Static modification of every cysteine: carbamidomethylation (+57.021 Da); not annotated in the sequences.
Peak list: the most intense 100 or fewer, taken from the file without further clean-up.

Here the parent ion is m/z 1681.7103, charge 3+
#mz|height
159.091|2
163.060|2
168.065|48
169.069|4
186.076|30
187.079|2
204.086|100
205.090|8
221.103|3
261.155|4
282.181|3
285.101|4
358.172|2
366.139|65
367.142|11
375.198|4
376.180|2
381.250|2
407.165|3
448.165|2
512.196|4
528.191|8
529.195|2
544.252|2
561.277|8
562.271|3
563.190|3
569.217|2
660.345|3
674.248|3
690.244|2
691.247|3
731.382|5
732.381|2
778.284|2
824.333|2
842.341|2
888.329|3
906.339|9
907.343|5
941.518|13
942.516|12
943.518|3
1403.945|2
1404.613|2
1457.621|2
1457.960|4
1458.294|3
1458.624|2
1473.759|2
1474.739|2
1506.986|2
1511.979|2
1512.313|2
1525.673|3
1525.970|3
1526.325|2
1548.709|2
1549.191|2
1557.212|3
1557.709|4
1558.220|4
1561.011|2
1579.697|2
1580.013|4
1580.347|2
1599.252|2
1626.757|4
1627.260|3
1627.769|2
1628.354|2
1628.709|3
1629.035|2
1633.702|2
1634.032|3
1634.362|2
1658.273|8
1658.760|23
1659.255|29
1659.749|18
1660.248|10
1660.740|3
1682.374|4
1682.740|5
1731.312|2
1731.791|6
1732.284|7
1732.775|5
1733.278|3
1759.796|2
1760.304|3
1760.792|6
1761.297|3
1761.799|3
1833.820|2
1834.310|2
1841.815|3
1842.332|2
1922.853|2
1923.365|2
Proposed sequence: unassigned
Measured neutral mass: 5042.109 Da

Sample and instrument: Digestion: trypsin. Peptide fragmentation: HCD.